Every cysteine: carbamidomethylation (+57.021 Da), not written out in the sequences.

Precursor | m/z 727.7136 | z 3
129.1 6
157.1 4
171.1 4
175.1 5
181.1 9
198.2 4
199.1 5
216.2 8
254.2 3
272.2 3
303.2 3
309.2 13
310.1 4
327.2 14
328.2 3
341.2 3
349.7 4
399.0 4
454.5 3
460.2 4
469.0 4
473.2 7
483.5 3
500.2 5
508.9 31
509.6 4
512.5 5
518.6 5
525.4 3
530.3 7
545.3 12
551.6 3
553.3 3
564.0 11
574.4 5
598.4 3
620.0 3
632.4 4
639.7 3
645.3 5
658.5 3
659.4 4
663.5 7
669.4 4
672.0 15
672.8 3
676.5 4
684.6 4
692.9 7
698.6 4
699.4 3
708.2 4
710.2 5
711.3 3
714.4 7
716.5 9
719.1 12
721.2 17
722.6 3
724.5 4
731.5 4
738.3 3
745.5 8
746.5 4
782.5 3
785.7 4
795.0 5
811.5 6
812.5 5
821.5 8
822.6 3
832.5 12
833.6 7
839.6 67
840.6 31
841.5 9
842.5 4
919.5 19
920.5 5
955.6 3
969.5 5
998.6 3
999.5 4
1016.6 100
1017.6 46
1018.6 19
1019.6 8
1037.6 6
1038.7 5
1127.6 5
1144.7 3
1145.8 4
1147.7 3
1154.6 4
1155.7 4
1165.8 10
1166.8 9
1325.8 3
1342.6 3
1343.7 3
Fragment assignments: y1 = 175.1, b2-H2O = 198.2, b2 or y4++ = 216.2, y3 = 303.2, y10++ = 508.9, b6 = 530.3, y5 = 545.3, y11-H2O++ = 564.0, y6 = 658.5, y13++ = 672.0, b15++ = 719.1, y7 = 745.5, y7 iso1 = 746.5, b9-H2O = 821.5, y8 = 832.5, y8 iso1 = 833.6, b9 = 839.6, b9 iso1 = 840.6, y9 = 919.5, y9 iso1 = 920.5, y10-H2O = 998.6, y10-NH3 = 999.5, y10 = 1016.6, y10 iso1 = 1017.6, b11 = 1037.6, y11 = 1144.7, b12-H2O = 1147.7, b12 = 1165.8
ID: KSAADGPVLPTQPSSSLNQGAR (0.99)
Mods: none
Theoretical neutral mass: 2180.1186 Da
Intensity explained: 55%
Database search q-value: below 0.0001
Protein: Uncharacterized protein (TGME49_234270, S8GEH3)
Position in protein: 1779-1800
Protein's organism: Toxoplasma gondii
Neutral mass: 2180.119 Da

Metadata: The sample comes from Toxoplasma gondii. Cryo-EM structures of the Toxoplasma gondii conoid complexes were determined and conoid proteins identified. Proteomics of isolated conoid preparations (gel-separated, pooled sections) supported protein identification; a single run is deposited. The digestion used trypsin. Source instrument: Orbitrap Eclipse. The fragment scans are low resolution (about ±0.5 m/z).